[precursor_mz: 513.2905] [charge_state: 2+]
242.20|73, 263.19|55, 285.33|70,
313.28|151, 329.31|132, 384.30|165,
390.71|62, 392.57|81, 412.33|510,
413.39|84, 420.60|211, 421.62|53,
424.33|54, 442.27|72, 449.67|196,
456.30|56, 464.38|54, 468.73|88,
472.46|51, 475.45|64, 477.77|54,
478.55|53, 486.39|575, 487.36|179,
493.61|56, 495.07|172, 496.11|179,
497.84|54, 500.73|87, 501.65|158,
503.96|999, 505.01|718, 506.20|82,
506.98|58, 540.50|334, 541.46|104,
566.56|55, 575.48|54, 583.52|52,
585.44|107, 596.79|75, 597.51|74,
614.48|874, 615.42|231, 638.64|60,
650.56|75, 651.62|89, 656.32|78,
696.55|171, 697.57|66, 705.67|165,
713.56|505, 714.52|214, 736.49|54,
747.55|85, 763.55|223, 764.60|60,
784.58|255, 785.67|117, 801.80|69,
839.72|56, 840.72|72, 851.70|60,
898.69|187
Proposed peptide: AGLAVQPVDR - confident, 99%
Chemical formula: C44H76N14O14
Calculated mass: 1024.5665 Da
Precursor mass error: -0.1 ppm
Matched intensity: 55%
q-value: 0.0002
Neutral mass: 1024.566 Da
Order taken from the database: A1-G2, P7-V8
Peak assignments:
precursor-H2O^2+ 503.96
y_5 614.48
y_4 486.39
b_5 412.33
y_6 713.56
b_6 540.50
y_7 784.58
y_5 iso1 615.42
y_6 iso1 714.52
y_8^2+ 449.67
y_4 iso1 487.36
b_4 313.28
y_7 iso1 785.67
b_6 iso1 541.46
b_5 iso1 413.39
y_5-NH3 597.51
b_3 242.20
a_4 285.33
b_9 851.70
b_8 736.49

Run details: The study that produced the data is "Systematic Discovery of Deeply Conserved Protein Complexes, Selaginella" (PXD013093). The sample originates from Selaginella moellendorffii. Sample details: run type: fraction series; material: green tissue; extract: native protein extract, size exclusion chromatography; fraction: SEC fraction 05. The protease here was trypsin. Note that the instrument was Orbitrap Fusion Lumos. Expect fragment mass errors of up to 0.5 m/z.